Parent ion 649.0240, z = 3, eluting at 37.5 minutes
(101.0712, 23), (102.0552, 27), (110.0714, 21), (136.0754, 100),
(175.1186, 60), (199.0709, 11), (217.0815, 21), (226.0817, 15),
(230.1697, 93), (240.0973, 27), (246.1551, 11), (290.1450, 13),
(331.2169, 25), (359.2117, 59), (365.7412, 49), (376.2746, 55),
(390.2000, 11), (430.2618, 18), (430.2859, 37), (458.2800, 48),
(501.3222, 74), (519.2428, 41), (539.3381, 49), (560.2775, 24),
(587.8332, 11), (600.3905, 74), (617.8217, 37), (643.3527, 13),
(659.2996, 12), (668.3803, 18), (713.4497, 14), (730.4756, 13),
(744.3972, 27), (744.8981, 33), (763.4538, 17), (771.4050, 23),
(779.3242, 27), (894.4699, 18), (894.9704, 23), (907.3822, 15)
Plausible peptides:
1) [TMT6plex]-EVPSEVSEEPTK[TMT6plex]R	secure, 99%
PTMs: a TMT 6/10/11-plex tag on the N-terminus and a TMT 6/10/11-plex tag on K12
Chemical formula: C78[13C]8H143N19[15N]2O29
Error: -3.5 ppm
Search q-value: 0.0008
Protein: Unconventional prefoldin RPB5 interactor (Uri1, Q3TLD5)
Taxon: Mus musculus
Precursor neutral mass: 1944.050 Da
Identified fragments:
mz,ion
102.06,E immonium
175.12,y1
230.17,intact tag
331.22,a1
359.21,b1
365.74,y4++
430.26,y5++
430.29,a2
458.28,b2
587.83,y8++
643.35,precursor-NH3+++
713.45,y4-NH3
730.48,y4
744.40,y11++
744.90,y11++ isotope
771.41,b5

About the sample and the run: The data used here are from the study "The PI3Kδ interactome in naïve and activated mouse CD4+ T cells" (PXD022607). Sample: Mus musculus. Recorded for this sample: material: CD4+ T cell blasts; extract: streptavidin affinity purification; mixed: p110δ-AviTag vs control pull-down, unstimulated vs TCR-stimulated. The sample was digested using trypsin. Recorded with HCD fragmentation (instrument: Q Exactive Plus).